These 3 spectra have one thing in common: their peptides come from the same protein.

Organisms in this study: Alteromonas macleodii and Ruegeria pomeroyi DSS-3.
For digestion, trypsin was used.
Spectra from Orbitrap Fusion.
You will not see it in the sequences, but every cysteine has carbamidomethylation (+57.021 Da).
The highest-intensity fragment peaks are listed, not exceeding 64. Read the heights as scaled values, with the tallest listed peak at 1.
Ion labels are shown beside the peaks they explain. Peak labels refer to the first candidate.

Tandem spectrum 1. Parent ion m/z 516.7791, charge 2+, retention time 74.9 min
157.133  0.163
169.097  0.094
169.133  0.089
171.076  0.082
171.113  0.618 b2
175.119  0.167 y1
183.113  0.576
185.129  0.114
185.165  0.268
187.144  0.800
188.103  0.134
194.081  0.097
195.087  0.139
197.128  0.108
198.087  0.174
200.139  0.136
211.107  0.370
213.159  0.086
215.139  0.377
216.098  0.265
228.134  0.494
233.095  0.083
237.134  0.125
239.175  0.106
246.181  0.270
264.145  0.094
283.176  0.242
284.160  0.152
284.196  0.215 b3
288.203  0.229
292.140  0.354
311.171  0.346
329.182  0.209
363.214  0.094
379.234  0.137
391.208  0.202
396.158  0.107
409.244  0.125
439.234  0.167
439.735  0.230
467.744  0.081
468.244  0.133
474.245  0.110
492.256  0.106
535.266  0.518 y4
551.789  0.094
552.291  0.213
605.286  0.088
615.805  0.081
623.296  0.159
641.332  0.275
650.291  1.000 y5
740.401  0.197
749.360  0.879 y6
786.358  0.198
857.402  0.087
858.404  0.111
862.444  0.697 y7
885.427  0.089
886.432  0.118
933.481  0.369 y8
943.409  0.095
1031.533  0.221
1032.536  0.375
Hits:
* VALVDCLSR, 0.99
Apparently also in the isolation window: LNTIAPGHVTMYVK, charge 3, m/z 515.28; its peaks: 228.134 (b2); 246.181 (y2); 329.182 (b3); 409.244 (y3); 641.332 (y5); 740.401 (y6); 1031.533 (y9)

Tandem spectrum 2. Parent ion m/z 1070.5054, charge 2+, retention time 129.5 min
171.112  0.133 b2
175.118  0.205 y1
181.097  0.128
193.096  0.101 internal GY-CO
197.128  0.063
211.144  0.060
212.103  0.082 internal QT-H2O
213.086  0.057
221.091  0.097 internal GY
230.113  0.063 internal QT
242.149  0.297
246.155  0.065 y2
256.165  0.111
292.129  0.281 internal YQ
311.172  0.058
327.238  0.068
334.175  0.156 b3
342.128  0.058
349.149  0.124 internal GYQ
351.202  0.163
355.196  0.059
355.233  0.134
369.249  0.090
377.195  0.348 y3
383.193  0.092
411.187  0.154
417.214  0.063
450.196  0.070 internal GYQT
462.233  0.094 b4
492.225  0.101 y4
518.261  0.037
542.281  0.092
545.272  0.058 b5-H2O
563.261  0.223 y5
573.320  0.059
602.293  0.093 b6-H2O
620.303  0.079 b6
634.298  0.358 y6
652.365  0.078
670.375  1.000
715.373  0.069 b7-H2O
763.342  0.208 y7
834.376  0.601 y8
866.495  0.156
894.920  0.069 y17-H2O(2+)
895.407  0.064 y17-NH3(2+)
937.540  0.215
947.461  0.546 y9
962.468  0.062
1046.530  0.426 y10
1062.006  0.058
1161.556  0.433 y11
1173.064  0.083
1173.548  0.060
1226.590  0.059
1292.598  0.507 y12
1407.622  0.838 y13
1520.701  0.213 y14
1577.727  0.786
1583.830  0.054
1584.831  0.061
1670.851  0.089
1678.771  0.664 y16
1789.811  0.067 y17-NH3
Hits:
* LGYQTGLDMDVIAEAADMAR, 0.99
Apparently also in the isolation window: VAALLSGDVDFIAPVPPTDLK, charge 2, m/z 1069.59; its peaks: 242.149 (b3); 355.233 (b4); 573.320 (y5); 670.375 (y6); 866.495 (y8); 937.540 (y9); 1583.830 (y15); 1670.851 (y16)

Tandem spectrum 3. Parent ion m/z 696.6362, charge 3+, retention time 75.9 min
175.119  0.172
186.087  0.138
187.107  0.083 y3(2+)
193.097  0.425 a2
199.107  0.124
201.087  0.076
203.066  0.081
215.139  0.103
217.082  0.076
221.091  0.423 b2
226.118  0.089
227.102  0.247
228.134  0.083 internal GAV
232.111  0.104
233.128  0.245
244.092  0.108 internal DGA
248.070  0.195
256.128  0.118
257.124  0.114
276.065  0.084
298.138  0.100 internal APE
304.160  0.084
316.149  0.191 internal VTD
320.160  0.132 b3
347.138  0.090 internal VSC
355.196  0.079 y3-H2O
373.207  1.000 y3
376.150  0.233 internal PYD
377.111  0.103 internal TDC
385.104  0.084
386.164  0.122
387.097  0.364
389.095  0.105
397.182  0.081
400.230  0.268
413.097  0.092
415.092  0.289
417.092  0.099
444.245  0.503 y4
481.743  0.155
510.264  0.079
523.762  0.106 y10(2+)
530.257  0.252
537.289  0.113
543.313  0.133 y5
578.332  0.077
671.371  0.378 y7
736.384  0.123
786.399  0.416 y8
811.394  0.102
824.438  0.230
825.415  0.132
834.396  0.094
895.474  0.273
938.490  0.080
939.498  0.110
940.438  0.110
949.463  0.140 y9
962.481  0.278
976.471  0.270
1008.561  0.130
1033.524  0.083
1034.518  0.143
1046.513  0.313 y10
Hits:
* GYVSCVTDCPYDGAVAPEK, 0.99

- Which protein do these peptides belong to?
  hydroxymethylglutaryl-CoA lyase (mvaB, Q5LPR1, Ruegeria pomeroyi).

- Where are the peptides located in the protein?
  VALVDCLSR (29-37), GYVSCVTDCPYDGAVAPEK (138-156), LGYQTGLDMDVIAEAADMAR (260-279).

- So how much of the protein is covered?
  48/284 residues (17%).